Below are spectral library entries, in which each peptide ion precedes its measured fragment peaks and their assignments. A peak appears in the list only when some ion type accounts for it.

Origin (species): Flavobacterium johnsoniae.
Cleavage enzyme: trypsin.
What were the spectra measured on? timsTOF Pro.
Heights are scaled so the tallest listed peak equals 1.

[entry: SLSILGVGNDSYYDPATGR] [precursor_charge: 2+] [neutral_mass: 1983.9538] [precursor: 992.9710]
Ion m/z	Relative	label
288.150	0.143	b(3)
383.225	0.277	b(4)-H2O
401.240	0.432	b(4)
496.311	0.211	b(5)-H2O
501.280	0.847	y(5)
514.319	0.188	b(5)
571.349	0.168	b(6)
616.301	0.430	y(6)
652.403	0.269	b(7)-H2O
670.417	0.320	b(7)
779.381	0.152	y(7)
983.968	0.272	parent-H2O^2
1258.523	0.188	y(11)
1315.555	1.000	y(12)
1471.658	0.491	y(14)
1584.705	0.169	y(15)
1767.818	0.195	y(17)-NH3
1784.877	0.153	y(17)
Confidence in the match: 90%

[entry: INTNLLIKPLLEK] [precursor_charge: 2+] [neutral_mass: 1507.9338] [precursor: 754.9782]
Ion m/z	Relative	label
329.181	0.034	b(3)
389.236	0.011	y(3)
443.229	0.022	b(4)
556.309	0.053	b(5)
582.353	0.019	y(5)-NH3
599.376	0.130	y(5)
651.375	0.025	b(6)-H2O
669.396	0.037	b(6)
698.429	0.024	y(12)^2
727.471	0.108	y(6)
746.463	0.050	parent-NH3^2
782.484	0.013	b(7)
840.554	0.109	y(7)
953.646	0.058	y(8)
1066.733	0.036	y(9)
1281.820	0.105	y(11)
1508.940	1.000	parent
Confidence in the match: 99%